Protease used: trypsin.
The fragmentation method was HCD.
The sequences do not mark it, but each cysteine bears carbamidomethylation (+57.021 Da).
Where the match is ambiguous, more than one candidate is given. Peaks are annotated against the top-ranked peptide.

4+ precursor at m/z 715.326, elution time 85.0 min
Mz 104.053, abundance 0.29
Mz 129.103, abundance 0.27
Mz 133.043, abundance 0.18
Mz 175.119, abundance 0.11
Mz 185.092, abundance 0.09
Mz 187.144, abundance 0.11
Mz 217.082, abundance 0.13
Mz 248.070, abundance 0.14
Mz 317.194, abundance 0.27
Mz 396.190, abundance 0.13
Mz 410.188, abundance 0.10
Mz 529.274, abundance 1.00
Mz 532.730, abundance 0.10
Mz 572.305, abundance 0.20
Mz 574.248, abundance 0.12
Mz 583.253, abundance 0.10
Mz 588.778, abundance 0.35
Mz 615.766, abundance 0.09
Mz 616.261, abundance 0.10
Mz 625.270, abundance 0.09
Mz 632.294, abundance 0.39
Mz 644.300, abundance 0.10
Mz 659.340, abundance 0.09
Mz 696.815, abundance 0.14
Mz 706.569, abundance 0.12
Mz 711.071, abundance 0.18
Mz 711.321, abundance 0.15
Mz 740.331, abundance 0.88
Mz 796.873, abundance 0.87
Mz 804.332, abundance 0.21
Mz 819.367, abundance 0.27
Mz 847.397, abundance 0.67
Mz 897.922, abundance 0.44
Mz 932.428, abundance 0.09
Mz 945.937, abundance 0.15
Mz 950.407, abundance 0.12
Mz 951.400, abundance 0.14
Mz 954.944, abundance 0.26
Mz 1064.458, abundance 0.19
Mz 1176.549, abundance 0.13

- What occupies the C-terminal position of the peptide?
  R, arginine.

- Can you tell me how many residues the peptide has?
  Peptide length = 26 residues.

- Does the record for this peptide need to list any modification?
  Yes - deamidation on N2.

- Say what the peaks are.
  175.119 = y1, 317.194 = y3, 529.274 = y5, 644.300 = y6, 804.332 = y7, 932.428 = y8, 1176.549 = y10, 588.778 = y10++, 632.294 = y11++, 696.815 = y12++, 740.331 = y13++, 796.873 = y14++, 847.397 = y15++, 897.922 = y16++, 954.944 = y17++, 217.082 = b2, 572.305 = b6, 659.340 = b7, 819.367 = b8, 410.188 = b8++, 950.407 = b9, 1064.458 = b10, 532.730 = b10++, 583.253 = b11++, 945.937 = y17-H2O++, 574.248 = b11-H2O++, 625.270 = b12-NH3++, 711.071 = precursor-NH3++++, 185.092 = internal SP, 248.070 = internal SC, 104.053 = M immonium, 133.043 = C(cam) immonium, 711.321 = precursor-NH3++++ M+1

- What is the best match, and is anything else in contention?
  TN[Deamidated]GKGISCMNTTLSESPFKCDPDAAR
Reliability: 0.99

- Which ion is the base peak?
  The ion y5 gives the peak at m/z 529.274; it corresponds to the last 5 residues (PDAAR), charge 1+.

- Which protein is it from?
  Inorganic pyrophosphatase (PPA1, Q15181), residues 235 to 260.

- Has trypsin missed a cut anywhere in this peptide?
  n = 2; after K4 and K19.

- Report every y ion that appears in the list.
  y1, y3, y5, y6, y7, y8, y10, y11, y12, y13, y14, y15, y16 and y17.